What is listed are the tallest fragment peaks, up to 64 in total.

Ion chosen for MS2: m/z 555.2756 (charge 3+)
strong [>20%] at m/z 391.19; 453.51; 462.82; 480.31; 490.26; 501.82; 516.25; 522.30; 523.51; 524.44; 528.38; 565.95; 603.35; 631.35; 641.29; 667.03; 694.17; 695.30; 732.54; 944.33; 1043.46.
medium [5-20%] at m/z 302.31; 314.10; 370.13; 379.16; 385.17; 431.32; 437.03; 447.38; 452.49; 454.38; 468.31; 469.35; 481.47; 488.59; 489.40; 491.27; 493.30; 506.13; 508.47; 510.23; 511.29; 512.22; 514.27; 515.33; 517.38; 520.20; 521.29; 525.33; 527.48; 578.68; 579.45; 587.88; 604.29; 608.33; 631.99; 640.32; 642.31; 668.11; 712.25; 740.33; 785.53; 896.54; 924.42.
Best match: EAMAMGADKGVLVTDR 99%
Theoretical neutral mass: 1662.8069 Da
Mass error: -1.2 ppm
Matched intensity: 40%
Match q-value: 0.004
Precursor neutral mass: 1662.805 Da
Order taken from the database: E1-A2, G6-A7, D8-K9, G10-V11, T14-R16
Annotated peaks:
y3	391.19
y4	490.26
y5	603.35
y9^2+	501.82
y11^2+	565.95
y12^2+	631.35
y13^2+	667.03
y14^2+	732.54
b9^2+	453.51
b12^2+	587.88
b3-H2O	314.10
b4-H2O	385.17
b5-H2O	516.25
b11-H2O^2+	522.30
y4 isotope	491.27
y5 isotope	604.29

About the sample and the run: The digestion used trypsin. Fragmentation by CID; spectra measured on LTQ Orbitrap Elite. MS2 resolution: low (0.5 m/z tolerance).